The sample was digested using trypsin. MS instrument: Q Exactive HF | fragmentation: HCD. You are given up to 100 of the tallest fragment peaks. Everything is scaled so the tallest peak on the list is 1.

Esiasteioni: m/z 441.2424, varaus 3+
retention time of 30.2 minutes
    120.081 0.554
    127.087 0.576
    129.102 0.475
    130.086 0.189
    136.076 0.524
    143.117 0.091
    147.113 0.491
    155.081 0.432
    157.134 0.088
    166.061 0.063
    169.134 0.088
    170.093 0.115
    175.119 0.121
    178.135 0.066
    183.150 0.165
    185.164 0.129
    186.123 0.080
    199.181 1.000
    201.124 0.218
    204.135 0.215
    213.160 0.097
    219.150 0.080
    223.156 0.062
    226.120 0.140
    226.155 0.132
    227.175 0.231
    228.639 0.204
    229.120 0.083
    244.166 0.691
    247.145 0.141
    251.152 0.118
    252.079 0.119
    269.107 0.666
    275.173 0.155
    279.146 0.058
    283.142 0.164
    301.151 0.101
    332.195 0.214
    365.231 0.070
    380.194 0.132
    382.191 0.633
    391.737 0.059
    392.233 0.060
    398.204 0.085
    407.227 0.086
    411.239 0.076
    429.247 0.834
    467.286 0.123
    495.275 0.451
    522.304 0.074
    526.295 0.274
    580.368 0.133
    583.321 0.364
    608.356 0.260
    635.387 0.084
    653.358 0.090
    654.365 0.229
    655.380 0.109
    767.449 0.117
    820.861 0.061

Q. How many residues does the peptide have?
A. Its length is 13 residues.

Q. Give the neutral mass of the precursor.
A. 1320.705 Da, where the mass equals 3 times (m/z − 1.00728).

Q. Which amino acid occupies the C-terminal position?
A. K = lysine.

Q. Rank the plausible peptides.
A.
* MHILLMGPPGAGK, probability 0.99

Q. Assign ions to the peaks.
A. {"129.10": "y1-H2O", "130.09": "y1-NH3", "147.11": "y1", "186.12": "y2-H2O", "204.14": "y2", "226.12": "PGA internal", "269.11": "b2", "275.17": "y3", "283.14": "PGAG internal", "332.20": "y4", "380.19": "PPGAG internal", "382.19": "b3", "429.25": "y5", "495.28": "b4", "526.30": "y6", "580.37": "a5", "583.32": "y7", "608.36": "b5"}

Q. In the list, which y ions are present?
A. y1, y2, y3, y4, y5, y6 and y7.

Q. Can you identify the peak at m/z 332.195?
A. You are looking at y4 at m/z 332.195, which corresponds to the last 4 residues (GAGK), charge 1+.

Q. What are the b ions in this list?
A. b2, b3, b4 and b5.